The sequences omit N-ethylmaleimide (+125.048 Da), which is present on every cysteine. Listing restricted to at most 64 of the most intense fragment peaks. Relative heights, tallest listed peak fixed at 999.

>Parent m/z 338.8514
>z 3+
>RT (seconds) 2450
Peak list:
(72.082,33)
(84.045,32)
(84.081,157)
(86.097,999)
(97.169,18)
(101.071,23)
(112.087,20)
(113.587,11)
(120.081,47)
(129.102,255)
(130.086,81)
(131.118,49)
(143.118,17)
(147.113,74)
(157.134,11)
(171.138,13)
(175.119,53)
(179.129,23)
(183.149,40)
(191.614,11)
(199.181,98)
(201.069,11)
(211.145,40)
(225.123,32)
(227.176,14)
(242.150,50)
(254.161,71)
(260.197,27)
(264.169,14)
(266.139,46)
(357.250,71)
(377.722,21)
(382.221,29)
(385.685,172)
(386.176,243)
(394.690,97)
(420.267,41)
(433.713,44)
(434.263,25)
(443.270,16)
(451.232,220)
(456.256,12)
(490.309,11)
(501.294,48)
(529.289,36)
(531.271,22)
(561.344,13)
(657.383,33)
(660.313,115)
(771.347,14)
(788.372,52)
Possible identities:
* IIQECKR, 0.99
Modified residues: only the fixed ones | Formula: C43H75N13O13S | Theoretical neutral mass: 1013.5328 Da | Matched intensity: 66% | Bonds covered: 5 of 6 | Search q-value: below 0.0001 | Protein match: Vinculin (Vinc, O46037) | Protein positions: 133-139 | Stretches of unproven order: C5-K6
What each peak is: 86.097 immonium L/I, 386.176 y5-NH3++, 451.232 y6++, 385.685 y5-H2O++, 84.081 immonium K-NH3, 660.313 y4, 199.181 a2, 394.690 y5++, 175.119 y1, 788.372 y5, 242.150 internal IQ, 266.139 y3++, 84.045 immonium E-H2O, 101.071 immonium Q, 531.271 y3, 112.087 immonium R-NH3, 227.176 b2, 771.347 y5-NH3
Likely also present: RPQFKPLK (3+, m/z 338.55): 147.113 y1, 254.161 b2, 260.197 y2, 357.250 y3, 382.221 b3, 529.289 b4, 657.383 b5

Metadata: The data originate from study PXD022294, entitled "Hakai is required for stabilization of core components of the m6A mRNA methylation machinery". Organism: Drosophila melanogaster. Protease: trypsin. Tandem mass spectra were obtained on Q Exactive Plus by means of HCD fragmentation.